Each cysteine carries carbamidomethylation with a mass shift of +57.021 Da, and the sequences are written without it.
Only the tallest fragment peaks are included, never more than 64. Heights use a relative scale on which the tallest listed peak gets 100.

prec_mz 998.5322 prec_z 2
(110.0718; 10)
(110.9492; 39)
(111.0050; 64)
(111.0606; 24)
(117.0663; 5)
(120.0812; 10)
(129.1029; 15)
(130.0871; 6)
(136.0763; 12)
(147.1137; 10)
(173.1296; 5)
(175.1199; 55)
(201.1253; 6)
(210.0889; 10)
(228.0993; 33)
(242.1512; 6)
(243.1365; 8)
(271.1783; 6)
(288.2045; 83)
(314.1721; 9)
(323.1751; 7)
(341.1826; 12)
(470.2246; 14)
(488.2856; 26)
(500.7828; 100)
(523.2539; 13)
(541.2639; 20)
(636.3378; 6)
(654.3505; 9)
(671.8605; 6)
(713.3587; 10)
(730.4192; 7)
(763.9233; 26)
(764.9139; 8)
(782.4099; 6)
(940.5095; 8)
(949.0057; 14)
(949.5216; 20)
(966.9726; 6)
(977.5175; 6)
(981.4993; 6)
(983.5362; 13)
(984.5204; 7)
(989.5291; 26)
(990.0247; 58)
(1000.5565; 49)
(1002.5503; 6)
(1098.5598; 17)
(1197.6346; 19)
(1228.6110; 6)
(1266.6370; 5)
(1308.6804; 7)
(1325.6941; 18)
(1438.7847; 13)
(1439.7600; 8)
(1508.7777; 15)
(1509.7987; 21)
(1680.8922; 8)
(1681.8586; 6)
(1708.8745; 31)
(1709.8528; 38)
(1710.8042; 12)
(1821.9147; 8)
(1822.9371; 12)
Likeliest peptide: (ac)-GQLEALQVDGGRLEAELR
Confidence: 80%
Observed mass: 1995.050 Da
Fragment assignments: y1 175.1199, b2-H2O 210.0889, b2 228.0993, int QL 242.1512, int LE 243.1365, y2-NH3 271.1783, y2 288.2045, int LEA 314.1721, b3-H2O 323.1751, b3 341.1826, b4 470.2246, y4 488.2856, y9++ 500.7828, b5-H2O 523.2539, b5 541.2639, b6-H2O 636.3378, b6 654.3505, y12++ 671.8605, y6 730.4192, y14++ 763.9233, b7 782.4099, y17-NH3++ 940.5095, y17++ 949.0057, y9-NH3 983.5362, precursor-H2O++ 989.5291, precursor-NH3++ 990.0247, y9 1000.5565, y10-NH3 1098.5598, y11-NH3 1197.6346, b12 1266.6370, y12-NH3 1325.6941, y13-NH3 1438.7847, b14 1508.7777, y14-NH3 1509.7987, b16 1708.8745

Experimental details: Material from Homo sapiens was analysed. Conditions of this sample: material: integrin adhesion complexes from keratinocytes; time: 72 h culture; extract: DTBP-crosslinked integrin adhesion complex isolation, in-gel trypsin digestion. Peptides were generated by digestion with trypsin. Note that the instrument was Q Exactive HF.